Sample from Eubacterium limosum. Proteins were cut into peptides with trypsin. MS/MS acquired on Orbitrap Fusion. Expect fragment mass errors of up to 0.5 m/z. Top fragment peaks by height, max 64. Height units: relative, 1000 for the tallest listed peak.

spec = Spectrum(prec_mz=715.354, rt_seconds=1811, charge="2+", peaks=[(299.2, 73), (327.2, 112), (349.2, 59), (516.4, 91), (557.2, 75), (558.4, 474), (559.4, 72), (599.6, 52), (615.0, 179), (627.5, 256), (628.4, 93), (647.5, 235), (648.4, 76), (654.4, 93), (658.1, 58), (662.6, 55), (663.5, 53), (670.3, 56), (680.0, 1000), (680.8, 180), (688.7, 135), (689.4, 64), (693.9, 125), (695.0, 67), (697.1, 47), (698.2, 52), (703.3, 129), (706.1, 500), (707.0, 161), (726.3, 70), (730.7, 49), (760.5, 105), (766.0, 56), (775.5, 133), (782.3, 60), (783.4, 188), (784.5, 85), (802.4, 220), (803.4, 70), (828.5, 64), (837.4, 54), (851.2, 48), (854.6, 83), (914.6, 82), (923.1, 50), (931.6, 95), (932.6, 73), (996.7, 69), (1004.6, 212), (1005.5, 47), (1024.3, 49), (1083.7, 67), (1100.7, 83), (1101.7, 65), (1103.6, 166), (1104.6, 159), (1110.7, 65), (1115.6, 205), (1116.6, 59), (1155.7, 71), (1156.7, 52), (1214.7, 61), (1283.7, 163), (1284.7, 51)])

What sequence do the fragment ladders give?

Precursor record: m/z 715.354 | charge 2+ | neutral mass 1428.693 Da.

y series, read from the C-terminus, starting from water plus a proton (19.018):
y 516.4: +497.4 = a gap (residues unknown)
y 647.5: +131.1 = M
y 760.5: +113.0 = L/I
y 1004.6: +244.1 = a gap that may be D + E, or F + P, or L/I + M, or M(+15.99) + P (this step gives no order)
y 1103.6: +99.0 = V
End of the y ladder to MH+: 326.1 = maybe Y + Y

The b series goes from the N-terminus, and its starting value is a proton (1.007):
b2 327.2: +326.2 = maybe Y + Y
b 670.3: +343.1 = a gap (residues unknown)
b 783.4: +113.1 = L/I
b 914.6: +131.2 = M
b 1155.7: +241.1 = a gap that may be K/Q + L/I (this step gives no order)
b 1283.7: +128.0 = K/Q
Spacing between the final b ion and MH+ minus water: 128.0 = K/Q

So far the sequence reads [gap 326.2]V[gap 244.1]LM[gap 241.1](K/Q)(K/Q), with masses in place of the unread parts. L = Leu or Ile.

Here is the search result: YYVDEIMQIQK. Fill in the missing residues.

326.2 Da is YY, whose residues add up to 326.127.
244.1 Da is DE, whose residues add up to 244.070.
241.1 Da is QI, whose residues add up to 241.143.
The peptide's calculated mass is 1428.696 Da.

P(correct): 99%
Fragment matches: 299.2: a2, 327.2: b2, 516.4: y4, 647.5: y5, 648.4: y5+i, 670.3: b5, 706.1: prec-18^2, 760.5: y6, 783.4: b6, 784.5: b6+i, 914.6: b7, 1004.6: y8, 1005.5: y8+i, 1103.6: y9, 1155.7: b9, 1156.7: b9+i, 1283.7: b10, 1284.7: b10+i